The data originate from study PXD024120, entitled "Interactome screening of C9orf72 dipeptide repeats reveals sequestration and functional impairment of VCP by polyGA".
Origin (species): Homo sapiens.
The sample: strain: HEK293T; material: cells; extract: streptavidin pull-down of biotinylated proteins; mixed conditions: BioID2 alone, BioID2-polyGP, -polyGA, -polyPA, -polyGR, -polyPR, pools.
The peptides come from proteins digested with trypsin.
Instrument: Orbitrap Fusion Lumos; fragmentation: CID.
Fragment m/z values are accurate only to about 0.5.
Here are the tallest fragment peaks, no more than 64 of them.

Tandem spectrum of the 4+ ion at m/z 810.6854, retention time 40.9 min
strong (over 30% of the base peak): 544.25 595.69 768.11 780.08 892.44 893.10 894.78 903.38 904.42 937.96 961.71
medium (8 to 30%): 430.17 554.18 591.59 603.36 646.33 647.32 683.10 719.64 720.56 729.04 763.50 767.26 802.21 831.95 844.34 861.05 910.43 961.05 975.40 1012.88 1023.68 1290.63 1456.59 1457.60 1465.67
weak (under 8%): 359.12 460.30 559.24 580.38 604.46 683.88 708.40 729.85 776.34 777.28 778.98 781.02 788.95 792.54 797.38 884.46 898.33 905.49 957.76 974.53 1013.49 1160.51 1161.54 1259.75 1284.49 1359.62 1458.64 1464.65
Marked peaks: 603.36 is y5, 910.43 is y8 +PPL, 683.10 is y10^2+ +PK[+229.1629], 767.26 is y12^2+ +PA, 844.34 is y14^2+ +GP, 595.69 is y15^3+ +P, 780.08 is y20^3+, 831.95 is y21^3+ +R, 1290.63 is y22^2+ +S, 861.05 is y22^3+, 894.78 is y23^3+ +T, 359.12 is b3 +TAW, 430.17 is b4 +A, 559.24 is b5 +E, 903.38 is b8 +TSR, 1456.59 is b13, 729.04 is b13^2+, 1464.65 is b26^2+, 892.44 is y15^2+ or y8-H2O, 937.96 is y24^3+ or b18^2+, 604.46 is y5 isotope, 904.42 is b8 isotope, 1457.60 is b13 isotope
Matches:
1. TAWAETSRPPETEPGPPAPK[+229.1629]PPLPPPHR - confident
Modified residues: a TMT 6/10/11-plex tag on K20; Molecular formula: C145[13C]4H228N39[15N]O41; Bonds covered: 13 of 27; Source protein: Protein PRRC2A (PRRC2A, P48634); Protein positions: 390-417; Protein's organism: Homo sapiens; Measured neutral mass: 3238.712 Da; Stretches of unproven order: T1-W3, P9-E13, G15-P16, P17-A18, P19-K20, P21-L23, H27-R28